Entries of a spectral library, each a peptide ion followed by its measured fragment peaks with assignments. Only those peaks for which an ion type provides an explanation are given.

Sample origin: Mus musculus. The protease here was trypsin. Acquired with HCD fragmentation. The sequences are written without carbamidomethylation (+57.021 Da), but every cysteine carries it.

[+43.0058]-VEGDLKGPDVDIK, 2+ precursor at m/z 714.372
* 115.0869 43 a1
* 129.1024 100 y1-H2O
* 130.0866 35 y1-NH3
* 143.0816 38 b1
* 147.1128 75 y1
* 201.1235 21 int(DL-CO)
* 229.1181 14 int(DL)
* 242.1860 20 y2-H2O
* 260.1969 83 y2
* 272.1240 16 b2
* 284.0876 14 int(EGD-H2O)
* 302.0983 39 int(EGD)
* 369.1771 14 int(GPDV)
* 375.2235 16 y3
* 444.1727 17 b4
* 474.2909 14 y4
* 643.3372 14 y12(2+)
* 686.3744 14 y6
* 725.3829 18 y7-H2O
* 743.3931 78 y7
* 871.4916 32 y8
* 1156.6219 14 y11
* 1168.5452 20 b11
Confidence: 0.90

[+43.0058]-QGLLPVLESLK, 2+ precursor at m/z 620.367
* 101.0716 5 imm. Q
* 129.1027 4 y1-H2O
* 144.0769 10 a1
* 147.1132 11 y1
* 169.1337 4 int(PV-CO)
* 172.0721 26 b1
* 197.1287 5 int(PV)
* 212.0672 24 b2-NH3
* 229.0935 59 b2
* 310.2130 5 int(LPV)
* 314.1832 18 a3
* 325.1513 13 b3-NH3
* 342.1778 23 b3
* 347.2290 5 y3
* 439.2556 14 int(PVLE)
* 458.2629 4 y4-H2O
* 476.2722 11 y4
* 526.2883 5 int(PVLES)
* 589.3582 18 y5
* 785.4778 100 y7
* 898.5634 26 y8
* 1068.6677 12 y10
Confidence: 0.85